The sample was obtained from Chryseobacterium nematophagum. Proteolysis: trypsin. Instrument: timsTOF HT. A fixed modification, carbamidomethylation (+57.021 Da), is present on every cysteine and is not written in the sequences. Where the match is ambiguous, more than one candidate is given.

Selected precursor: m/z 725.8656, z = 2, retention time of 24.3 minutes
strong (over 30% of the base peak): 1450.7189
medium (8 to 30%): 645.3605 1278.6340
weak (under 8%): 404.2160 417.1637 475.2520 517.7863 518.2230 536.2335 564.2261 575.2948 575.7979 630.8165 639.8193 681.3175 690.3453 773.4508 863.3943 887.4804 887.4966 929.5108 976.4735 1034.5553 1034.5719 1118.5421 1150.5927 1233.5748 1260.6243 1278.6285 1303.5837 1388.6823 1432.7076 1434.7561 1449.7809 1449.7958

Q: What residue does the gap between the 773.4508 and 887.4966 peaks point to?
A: Gap: 114.0458 | Match: asparagine (N) | Residue mass: 114.0429

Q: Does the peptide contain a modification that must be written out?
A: Yes, record deamidation on N4.

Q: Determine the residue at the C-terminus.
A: K = lysine.

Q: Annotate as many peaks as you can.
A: 404.2160 [y4], 475.2520 [y5], 645.3605 [y7], 773.4508 [y8], 887.4966 [y9], 1034.5553 [y10], 517.7863 [y10^2], 575.2948 [y11^2], 1278.6340 [y12], 639.8193 [y12^2], 690.3453 [y13^2], 417.1637 [b4], 564.2261 [b5], 863.3943 [b8], 976.4735 [b9], 1118.5421 [b11], 1233.5748 [b12], 1260.6243 [y12-H2O], 630.8165 [y12-H2O^2], 536.2335 [a5], 1450.7189 [precursor], 575.7979 [y11^2 isotope]

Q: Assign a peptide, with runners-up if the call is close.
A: ATEN[+0.9840]FNKGLAADAK, 0.99

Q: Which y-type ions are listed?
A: y4, y5, y7, y8, y9, y10, y11, y12 and y13.

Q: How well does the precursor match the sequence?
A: Calculated m/z 725.8623 implies an error of +4.6 ppm.